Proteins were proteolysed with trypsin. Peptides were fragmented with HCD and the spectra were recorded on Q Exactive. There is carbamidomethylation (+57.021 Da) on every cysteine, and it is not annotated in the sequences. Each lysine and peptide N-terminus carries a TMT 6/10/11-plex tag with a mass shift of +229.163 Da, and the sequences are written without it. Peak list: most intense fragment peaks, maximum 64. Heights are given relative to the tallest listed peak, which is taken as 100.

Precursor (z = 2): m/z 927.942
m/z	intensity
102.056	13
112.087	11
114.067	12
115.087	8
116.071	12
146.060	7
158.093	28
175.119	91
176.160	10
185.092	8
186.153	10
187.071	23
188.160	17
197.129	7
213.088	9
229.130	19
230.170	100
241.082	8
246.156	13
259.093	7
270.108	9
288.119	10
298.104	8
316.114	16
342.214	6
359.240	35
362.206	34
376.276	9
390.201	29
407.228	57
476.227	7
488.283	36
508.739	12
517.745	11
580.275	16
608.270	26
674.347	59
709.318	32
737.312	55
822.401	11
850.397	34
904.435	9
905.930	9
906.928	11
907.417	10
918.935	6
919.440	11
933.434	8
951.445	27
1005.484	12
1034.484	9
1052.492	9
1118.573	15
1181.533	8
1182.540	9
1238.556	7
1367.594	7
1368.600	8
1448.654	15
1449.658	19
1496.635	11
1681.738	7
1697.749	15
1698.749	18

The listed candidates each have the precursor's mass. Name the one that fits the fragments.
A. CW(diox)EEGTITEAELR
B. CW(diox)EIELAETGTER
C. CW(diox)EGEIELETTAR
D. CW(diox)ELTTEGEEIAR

D, i.e. CW(diox)ELTTEGEEIAR.

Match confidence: highly likely, 90%
Marked peaks: 102.06 imm E, 112.09 imm R-NH3, 158.09 y1-NH3, 175.12 y1, 187.07 internal EG, 229.13 y2-NH3, 230.17 tag ion, 241.08 internal EE-H2O, 246.16 y2, 259.09 internal EE, 270.11 internal TEG-H2O, 288.12 internal TEG, 298.10 internal EGE-H2O, 316.11 internal EGE, 342.21 y3-NH3, 359.24 y3, 362.21 a1, 390.20 b1, 488.28 y4, 580.28 a2, 608.27 b2, 674.35 y6, 709.32 a3, 737.31 b3, 822.40 a4, 850.40 b4, 904.44 y8, 918.94 prec-H2O 2+, 919.44 prec-H2O 2+ iso1, 933.43 b5-H2O, 951.45 b5, 1005.48 y9, 1034.48 b6-H2O, 1052.49 b6, 1118.57 y10, 1181.53 b7, 1182.54 b7 iso1, 1238.56 b8, 1367.59 b9, 1368.60 b9 iso1, 1448.65 y12-NH3, 1449.66 y12-NH3 iso1, 1496.64 b10